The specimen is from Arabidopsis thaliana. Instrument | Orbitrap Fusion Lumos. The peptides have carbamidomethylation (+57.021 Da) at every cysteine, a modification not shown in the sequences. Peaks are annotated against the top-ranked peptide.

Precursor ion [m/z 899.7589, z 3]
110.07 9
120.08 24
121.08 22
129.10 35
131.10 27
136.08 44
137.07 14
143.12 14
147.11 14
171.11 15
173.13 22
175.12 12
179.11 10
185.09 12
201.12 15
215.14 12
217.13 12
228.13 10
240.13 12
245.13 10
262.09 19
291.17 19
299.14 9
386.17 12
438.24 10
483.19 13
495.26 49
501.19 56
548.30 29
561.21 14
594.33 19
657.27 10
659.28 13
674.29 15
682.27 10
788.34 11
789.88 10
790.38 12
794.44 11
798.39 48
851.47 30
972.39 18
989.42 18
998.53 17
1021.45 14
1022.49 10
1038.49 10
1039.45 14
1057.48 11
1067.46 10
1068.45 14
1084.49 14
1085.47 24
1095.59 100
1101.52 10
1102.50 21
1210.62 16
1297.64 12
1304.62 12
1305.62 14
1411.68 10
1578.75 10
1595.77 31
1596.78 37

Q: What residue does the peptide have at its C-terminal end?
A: Lysine, symbol K.

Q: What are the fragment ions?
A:
m/z 147.11: y1
m/z 291.17: y3
m/z 438.24: y4
m/z 495.26: y5
m/z 594.33: y6
m/z 794.44: y8
m/z 851.47: y9
m/z 998.53: y10
m/z 1095.59: y11
m/z 548.30: y11++
m/z 1210.62: y12
m/z 1297.64: y13
m/z 1411.68: y14
m/z 1595.77: y16
m/z 798.39: y16++
m/z 262.09: b2
m/z 561.21: b6
m/z 674.29: b7
m/z 788.34: b8
m/z 989.42: b11
m/z 1102.50: b12
m/z 129.10: y1-H2O
m/z 1578.75: y16-NH3
m/z 789.88: y16-NH3++
m/z 657.27: b7-NH3
m/z 972.39: b11-NH3
m/z 1038.49: b12-CH4SO
m/z 1084.49: b12-H2O
m/z 1085.47: b12-NH3
m/z 143.12: int GL-CO
m/z 171.11: int GL
m/z 173.13: int SL-CO
m/z 185.09: int PS
m/z 201.12: int SL
m/z 217.13: int PF-CO
m/z 228.13: int NL
m/z 245.13: int PF
m/z 299.14: int PSN
m/z 386.17: int PSNS
m/z 501.19: int PSNSD
m/z 120.08: imm(F)
m/z 790.38: y16-NH3++ isotope
m/z 1596.78: y16 isotope

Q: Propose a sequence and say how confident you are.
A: NM(ox)AGGNLNGSGLPSNSDPFGSLVGFGSK
Est. probability: 0.99